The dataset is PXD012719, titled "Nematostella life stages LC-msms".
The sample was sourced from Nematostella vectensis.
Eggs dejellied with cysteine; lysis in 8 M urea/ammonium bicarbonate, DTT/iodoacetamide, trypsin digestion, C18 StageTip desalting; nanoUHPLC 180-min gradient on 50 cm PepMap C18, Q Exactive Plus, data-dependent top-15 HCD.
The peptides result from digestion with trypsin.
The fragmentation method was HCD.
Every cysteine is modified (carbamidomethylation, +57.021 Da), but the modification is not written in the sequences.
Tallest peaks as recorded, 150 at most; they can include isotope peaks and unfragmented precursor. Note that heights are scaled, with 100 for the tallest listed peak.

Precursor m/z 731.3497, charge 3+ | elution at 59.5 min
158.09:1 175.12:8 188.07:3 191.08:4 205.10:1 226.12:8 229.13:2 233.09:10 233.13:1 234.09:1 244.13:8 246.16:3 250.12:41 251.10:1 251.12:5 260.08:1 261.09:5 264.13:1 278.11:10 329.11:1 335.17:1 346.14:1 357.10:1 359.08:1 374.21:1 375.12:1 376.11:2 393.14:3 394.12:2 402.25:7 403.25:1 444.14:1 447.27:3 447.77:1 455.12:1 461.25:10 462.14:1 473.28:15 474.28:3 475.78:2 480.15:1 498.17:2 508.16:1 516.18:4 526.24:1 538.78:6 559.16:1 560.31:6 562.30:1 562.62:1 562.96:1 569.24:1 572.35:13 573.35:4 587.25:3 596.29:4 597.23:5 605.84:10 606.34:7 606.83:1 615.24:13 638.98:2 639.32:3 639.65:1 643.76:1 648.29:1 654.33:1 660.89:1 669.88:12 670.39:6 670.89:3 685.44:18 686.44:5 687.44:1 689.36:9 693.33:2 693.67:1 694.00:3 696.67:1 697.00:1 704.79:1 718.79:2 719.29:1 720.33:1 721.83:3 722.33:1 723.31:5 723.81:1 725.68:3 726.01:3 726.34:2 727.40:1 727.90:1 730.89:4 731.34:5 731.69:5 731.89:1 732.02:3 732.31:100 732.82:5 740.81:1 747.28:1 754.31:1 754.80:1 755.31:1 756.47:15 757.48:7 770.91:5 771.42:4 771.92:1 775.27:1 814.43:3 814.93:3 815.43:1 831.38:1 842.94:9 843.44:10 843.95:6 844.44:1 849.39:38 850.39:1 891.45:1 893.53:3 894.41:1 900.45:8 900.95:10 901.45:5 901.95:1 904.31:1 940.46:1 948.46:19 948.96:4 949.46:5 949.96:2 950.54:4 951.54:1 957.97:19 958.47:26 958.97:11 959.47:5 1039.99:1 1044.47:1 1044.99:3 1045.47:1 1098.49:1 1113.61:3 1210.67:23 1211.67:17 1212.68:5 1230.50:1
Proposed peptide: NYDDGSSDKPYGHALVAGVAR
Certainty: 99%
Precursor error: -1.0 ppm
Intensity explained: 56%
Bond coverage: 19 of 20
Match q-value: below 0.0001
Protein: 60S ribosomal protein L27 (NEMVEDRAFT_v1g234712, A7S072)
Observed mass: 2191.027 Da
Order not fixed by the main ion series: G18-V19
Labelled peaks:
  175.12 y1
  246.16 y2
  402.25 y4
  473.28 y5
  572.35 y6
  685.44 y7
  756.47 y8
  893.53 y9
  447.27 y9 2+
  950.54 y10
  475.78 y10 2+
  1113.61 y11
  1210.67 y12
  605.84 y12 2+
  669.88 y13 2+
  727.40 y14 2+
  770.91 y15 2+
  814.43 y16 2+
  842.94 y17 2+
  900.45 y18 2+
  957.97 y19 2+
  638.98 y19 3+
  693.33 y20 3+
  278.11 b2
  393.14 b3
  508.16 b4
  718.79 b13 2+
  754.31 b14 2+
  158.09 y1-NH3
  229.13 y2-NH3
  891.45 y18-H2O 2+
  261.09 b2-NH3
  376.11 b3-NH3
  250.12 a2
  725.68 prec-NH3 3+
  244.13 int. DK
  394.12 int. YDD
  526.24 int. PYGHA
  251.12 a2 iso1
  403.25 y4 iso1
  447.77 y9 2+ iso1
  474.28 y5 iso1
  573.35 y6 iso1
  606.34 y12 2+ iso1
  639.32 y19 3+ iso1
  670.39 y13 2+ iso1
  670.89 y13 2+ iso2
  686.44 y7 iso1
  687.44 y7 iso2
  693.67 y20 3+ iso1
  694.00 y20 3+ iso2
  719.29 b13 2+ iso1
  726.01 prec-NH3 3+ iso1
  727.90 y14 2+ iso1
  757.48 y8 iso1
  771.42 y15 2+ iso1
  771.92 y15 2+ iso2
  814.93 y16 2+ iso1
  815.43 y16 2+ iso2
  843.44 y17 2+ iso1
  843.95 y17 2+ iso2
  844.44 y17 2+ iso3
  900.95 y18 2+ iso1
  901.45 y18 2+ iso2
  901.95 y18 2+ iso3
  951.54 y10 iso1
  958.47 y19 2+ iso1
  958.97 y19 2+ iso2
  959.47 y19 2+ iso3
  1211.67 y12 iso1
  1212.68 y12 iso2